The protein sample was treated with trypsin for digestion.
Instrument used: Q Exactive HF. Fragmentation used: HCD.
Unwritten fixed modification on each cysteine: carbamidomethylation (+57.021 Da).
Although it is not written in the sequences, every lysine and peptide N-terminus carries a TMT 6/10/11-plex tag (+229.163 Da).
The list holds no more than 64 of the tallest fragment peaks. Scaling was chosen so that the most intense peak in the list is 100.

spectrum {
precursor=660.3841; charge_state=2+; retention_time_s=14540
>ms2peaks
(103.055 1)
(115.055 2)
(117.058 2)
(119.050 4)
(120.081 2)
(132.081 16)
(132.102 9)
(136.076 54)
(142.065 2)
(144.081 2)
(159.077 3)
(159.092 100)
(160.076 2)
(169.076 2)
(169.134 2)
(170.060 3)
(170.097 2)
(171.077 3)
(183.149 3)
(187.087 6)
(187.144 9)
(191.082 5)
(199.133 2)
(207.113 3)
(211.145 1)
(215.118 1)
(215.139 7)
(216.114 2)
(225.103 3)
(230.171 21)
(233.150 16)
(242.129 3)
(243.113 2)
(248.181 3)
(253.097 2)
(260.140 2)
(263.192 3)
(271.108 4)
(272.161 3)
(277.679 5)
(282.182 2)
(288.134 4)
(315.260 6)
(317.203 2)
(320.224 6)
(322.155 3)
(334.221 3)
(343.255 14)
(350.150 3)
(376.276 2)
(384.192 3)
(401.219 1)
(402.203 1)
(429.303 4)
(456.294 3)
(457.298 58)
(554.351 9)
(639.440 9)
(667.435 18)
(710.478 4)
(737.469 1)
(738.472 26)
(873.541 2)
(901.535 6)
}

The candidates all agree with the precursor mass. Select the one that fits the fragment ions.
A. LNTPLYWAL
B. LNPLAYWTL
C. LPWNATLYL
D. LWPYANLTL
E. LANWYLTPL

(B)
Matched b and y ion counts: 3 for A, 8 for B, 2 for C, 3 for D and 2 for E.

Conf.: 99%
Fragment ions: 132.102 y1, 136.076 Y immonium, 159.092 W immonium, 183.149 internal-PL-CO, 211.145 internal-PL, 215.139 y2-H2O, 230.171 intact tag, 233.150 y2, 260.140 internal-WT-CO, 282.182 internal-PLA, 288.134 internal-WT, 315.260 a1, 322.155 internal-YW-CO, 343.255 b1, 350.150 internal-YW, 401.219 y3-H2O, 429.303 a2, 457.298 b2, 554.351 b3, 639.440 a4, 667.435 b4, 710.478 a5, 738.472 b5, 873.541 a6, 901.535 b6